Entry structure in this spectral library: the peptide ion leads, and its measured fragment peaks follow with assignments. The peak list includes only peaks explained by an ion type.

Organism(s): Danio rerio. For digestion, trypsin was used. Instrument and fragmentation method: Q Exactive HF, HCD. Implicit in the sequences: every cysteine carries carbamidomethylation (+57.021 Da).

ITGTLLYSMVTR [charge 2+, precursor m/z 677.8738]
136.076 | 25 = imm. Y
159.077 | 6 = internal TG
173.129 | 8 = internal VT-CO
175.120 | 28 = y1
187.145 | 41 = a2
197.129 | 11 = b2-H2O
199.180 | 6 = internal LL-CO
201.124 | 8 = internal VT
215.140 | 41 = b2
227.177 | 7 = internal LL
242.114 | 9 = internal TGT-H2O
254.150 | 15 = b3-H2O
260.124 | 7 = internal TGT
272.162 | 8 = b3
277.154 | 5 = internal LY
355.199 | 25 = b4-H2O
458.298 | 7 = a5
468.282 | 11 = b5-H2O
486.292 | 7 = b5
506.274 | 15 = y4
593.310 | 32 = y5
756.372 | 100 = y6
869.459 | 82 = y7
982.532 | 50 = y8
1083.584 | 10 = y9
1122.597 | 7 = y10-H2O
1140.611 | 65 = y10
1241.660 | 26 = y11
Confidence: 99%

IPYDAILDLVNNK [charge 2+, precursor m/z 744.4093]
129.103 | 100 = y1-H2O
130.087 | 26 = y1-NH3
136.076 | 61 = imm. Y
147.113 | 50 = y1
183.150 | 30 = a2
211.145 | 44 = b2
261.157 | 27 = y2
327.204 | 17 = internal LVN
375.199 | 44 = y3
376.152 | 54 = internal PYD
447.188 | 59 = internal PYDA
474.268 | 22 = y4
532.281 | 17 = a5
560.273 | 46 = b5
673.353 | 28 = b6
687.868 | 88 = y12^2+
702.390 | 58 = y6
815.470 | 72 = y7
901.473 | 30 = b8
928.552 | 41 = y8
999.586 | 36 = y9
1113.622 | 18 = b10
1114.612 | 70 = y10
1277.672 | 67 = y11
Confidence: 99%

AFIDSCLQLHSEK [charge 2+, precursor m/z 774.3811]
110.072 | 14 = imm. H
120.081 | 51 = imm. F
129.103 | 16 = y1-H2O
130.087 | 8 = y1-NH3
147.114 | 15 = y1
191.118 | 100 = a2
201.125 | 9 = internal ID-CO
219.113 | 87 = b2
229.118 | 24 = internal ID
233.165 | 12 = internal FI-CO
261.160 | 6 = internal FI
332.199 | 6 = b3
363.187 | 28 = y3
376.190 | 5 = internal FID
482.235 | 8 = y4-H2O
499.241 | 5 = y8-NH3^2+
500.245 | 43 = y4
551.272 | 14 = y9^2+
595.315 | 7 = y5-H2O
608.785 | 15 = y10^2+
613.332 | 24 = y5
665.332 | 17 = y11^2+
724.366 | 10 = y6-NH3
741.391 | 25 = y6
854.471 | 22 = y7
1014.512 | 22 = y8
1101.529 | 31 = y9
1198.557 | 10 = y10-H2O
1199.551 | 12 = y10-NH3
1216.567 | 80 = y10
1329.630 | 29 = y11
Confidence: 99%